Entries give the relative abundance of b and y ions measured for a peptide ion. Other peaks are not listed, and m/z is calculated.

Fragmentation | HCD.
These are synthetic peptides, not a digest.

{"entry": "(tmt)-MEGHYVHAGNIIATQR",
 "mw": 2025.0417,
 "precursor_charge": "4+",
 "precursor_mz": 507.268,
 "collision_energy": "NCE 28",
 "mass": [475.262, 663.317, 719.859, 442.547, 588.346, 404.225, 480.241, 542.266, 404.532, 606.295, 577.784, 342.670, 946.465, 175.119, 303.178, 424.202, 490.253, 294.677, 361.846, 473.736, 547.275, 684.334, 701.430, 776.401, 847.397, 238.135, 385.525, 671.865],
 "i": [100, 73, 42, 37, 33, 18, 11, 11, 6, 6, 5, 4, 4, 3, 3, 3, 3, 2, 2, 2, 2, 2, 2, 2, 2, 1, 1, 1],
 "ann": ["y4", "b10++", "b11++", "b10+++", "y5", "y3", "b11+++", "b7++", "b9+++", "b9++", "b8++", "b4++", "b6", "y1", "y2", "b5++", "b2", "y5++", "b7+++", "b6++", "b3", "b4", "y6", "b12++", "b5", "y4++", "b8+++", "y12++"]}

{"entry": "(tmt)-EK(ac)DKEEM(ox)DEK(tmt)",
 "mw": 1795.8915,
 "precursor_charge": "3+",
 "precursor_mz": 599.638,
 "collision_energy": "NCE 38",
 "mass": [620.345, 376.276, 505.318, 767.381, 772.440, 901.483, 451.245, 896.423, 1030.525, 386.724],
 "i": [100, 91, 75, 25, 10, 10, 8, 7, 6, 5],
 "ann": ["y3", "y1", "y2", "y4", "b4", "b5", "b5++", "y5", "b6", "b4++"]}

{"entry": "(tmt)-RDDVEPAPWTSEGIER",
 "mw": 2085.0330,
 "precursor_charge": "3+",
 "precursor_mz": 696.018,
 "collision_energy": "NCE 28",
 "mass": [506.767, 422.722, 537.764, 308.666, 690.342, 471.248, 791.389, 1012.526, 1074.521, 555.293, 648.333, 844.436, 175.119, 474.267, 698.857, 977.469],
 "i": [100, 82, 73, 55, 45, 36, 27, 27, 27, 18, 18, 18, 9, 9, 9, 9],
 "ann": ["b7++", "b5++", "y9++", "b3++", "y6", "b6++", "y7", "b7", "y9", "b8++", "b9++", "b5", "y1", "y4", "b10++", "y8"]}